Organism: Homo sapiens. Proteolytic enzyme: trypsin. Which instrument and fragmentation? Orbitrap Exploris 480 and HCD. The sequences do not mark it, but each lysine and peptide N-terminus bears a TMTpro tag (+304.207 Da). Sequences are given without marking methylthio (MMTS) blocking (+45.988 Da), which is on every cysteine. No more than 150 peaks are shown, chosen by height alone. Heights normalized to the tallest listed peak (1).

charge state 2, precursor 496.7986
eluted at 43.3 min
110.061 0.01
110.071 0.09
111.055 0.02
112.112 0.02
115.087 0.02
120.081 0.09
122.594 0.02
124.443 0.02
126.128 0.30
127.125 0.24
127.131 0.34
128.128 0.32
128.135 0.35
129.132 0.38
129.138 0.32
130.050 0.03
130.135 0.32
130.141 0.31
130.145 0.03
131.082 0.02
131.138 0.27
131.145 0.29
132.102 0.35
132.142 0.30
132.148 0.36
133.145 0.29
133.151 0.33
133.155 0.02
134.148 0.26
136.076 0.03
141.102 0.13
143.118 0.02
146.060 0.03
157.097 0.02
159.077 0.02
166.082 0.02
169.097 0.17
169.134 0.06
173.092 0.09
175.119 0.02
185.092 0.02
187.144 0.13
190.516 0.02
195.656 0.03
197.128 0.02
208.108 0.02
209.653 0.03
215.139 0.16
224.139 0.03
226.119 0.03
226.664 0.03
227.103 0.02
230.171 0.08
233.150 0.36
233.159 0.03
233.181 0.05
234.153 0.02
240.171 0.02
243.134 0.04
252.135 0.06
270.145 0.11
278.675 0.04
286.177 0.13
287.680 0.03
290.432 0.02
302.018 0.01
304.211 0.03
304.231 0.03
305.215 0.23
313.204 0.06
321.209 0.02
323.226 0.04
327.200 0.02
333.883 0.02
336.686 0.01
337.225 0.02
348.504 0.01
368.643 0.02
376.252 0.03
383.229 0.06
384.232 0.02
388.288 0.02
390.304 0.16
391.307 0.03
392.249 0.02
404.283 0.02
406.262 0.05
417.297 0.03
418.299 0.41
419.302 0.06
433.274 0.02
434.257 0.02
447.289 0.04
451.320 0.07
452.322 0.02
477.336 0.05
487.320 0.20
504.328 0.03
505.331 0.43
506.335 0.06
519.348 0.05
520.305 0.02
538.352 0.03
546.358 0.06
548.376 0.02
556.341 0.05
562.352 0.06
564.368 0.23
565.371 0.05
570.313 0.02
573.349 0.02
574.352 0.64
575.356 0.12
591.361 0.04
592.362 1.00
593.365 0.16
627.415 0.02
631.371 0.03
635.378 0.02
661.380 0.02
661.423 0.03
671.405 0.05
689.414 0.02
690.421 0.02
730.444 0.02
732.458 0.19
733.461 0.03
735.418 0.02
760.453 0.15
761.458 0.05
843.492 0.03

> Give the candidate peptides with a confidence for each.
LSSPATL
Confidence: 0.90

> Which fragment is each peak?
y2+ (233.150); b1+ (418.299); b2+ (505.331); b3+ (592.362); b4+ (689.414); b5+ (760.453); y2-H2O+ (215.139); y3-H2O+ (286.177); y4-H2O+ (383.229); b2-H2O+ (487.320); b3-H2O+ (574.352); b4-H2O+ (671.405); b6-H2O+ (843.492); a1+ (390.304); a2+ (477.336); a3+ (564.368); a4+ (661.423); a5+ (732.458); internal PA-CO (141.102); internal SP-CO (157.097); internal PA (169.097); internal AT (173.092); internal SP (185.092); internal PAT-H2O (252.135); internal PAT (270.145); tag ion (305.215); reporter ion (126.128); reporter ion (127.125); reporter ion (127.131); reporter ion (128.128); reporter ion (128.135); reporter ion (129.132); reporter ion (129.138); reporter ion (130.135); reporter ion (130.141); reporter ion (130.145); reporter ion (131.138); reporter ion (131.145); reporter ion (132.142); reporter ion (132.148); reporter ion (133.145); reporter ion (133.151); reporter ion (133.155); reporter ion (134.148); y2+ iso1 (234.153); y4-H2O+ iso1 (384.232); a1+ iso1 (391.307); b1+ iso1 (419.302); b2+ iso1 (506.335); a3+ iso1 (565.371); b3-H2O+ iso1 (575.356); b3+ iso1 (593.365); b4+ iso1 (690.421); a5+ iso1 (733.461); b5+ iso1 (761.458)

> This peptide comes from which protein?
Trypsin (P00761, Sus scrofa), residues 98 to 104.

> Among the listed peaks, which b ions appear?
b1, b2, b3, b4 and b5.